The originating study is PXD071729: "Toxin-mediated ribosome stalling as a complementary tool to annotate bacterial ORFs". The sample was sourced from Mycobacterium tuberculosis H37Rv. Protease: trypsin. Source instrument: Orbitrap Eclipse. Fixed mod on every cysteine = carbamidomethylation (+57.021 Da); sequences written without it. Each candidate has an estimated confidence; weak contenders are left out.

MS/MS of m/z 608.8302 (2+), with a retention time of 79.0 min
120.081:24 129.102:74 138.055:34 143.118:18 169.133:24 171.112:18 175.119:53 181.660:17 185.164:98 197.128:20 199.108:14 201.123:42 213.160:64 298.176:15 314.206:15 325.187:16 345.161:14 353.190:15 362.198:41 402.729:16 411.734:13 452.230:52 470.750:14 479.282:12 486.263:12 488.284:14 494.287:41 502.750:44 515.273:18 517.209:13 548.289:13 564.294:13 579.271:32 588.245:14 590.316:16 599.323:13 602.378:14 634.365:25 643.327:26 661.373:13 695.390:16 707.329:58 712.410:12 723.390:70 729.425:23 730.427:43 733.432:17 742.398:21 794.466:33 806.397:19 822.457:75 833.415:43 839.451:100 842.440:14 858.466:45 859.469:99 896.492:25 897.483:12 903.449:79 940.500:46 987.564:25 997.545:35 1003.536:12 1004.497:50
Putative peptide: LVTPVQWAM[Oxidation]R (0.99)
Modifications: oxidation on M9
Elemental formula: C55H89N15O14S
Precursor error: +2.0 ppm
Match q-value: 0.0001
Source protein: Putative cytochrome P450 136 (cyp136, P9WPM7)
Residues: 362-371
Order taken from the database: L1-V2, W7-M9
What each peak is: 175.119 y1, 185.164 a2, 213.160 b2, 298.176 int VTP, 314.206 b3, 325.187 int PVQ, 452.230 y7++, 470.750 y8-CH4SO++, 502.750 y8++, 515.273 y4-CH4SO, 579.271 y4, 643.327 y5-CH4SO, 707.329 y5, 742.398 y6-CH4SO, 806.397 y6, 839.451 y7-CH4SO, 903.449 y7, 940.500 y8-CH4SO, 1004.497 y8
Likely also present: QQRPAAAVVAGDICAIGK (3+), giving 548.289 y5, 661.373 y6, 723.390 b7, 822.457 b8, 833.415 y8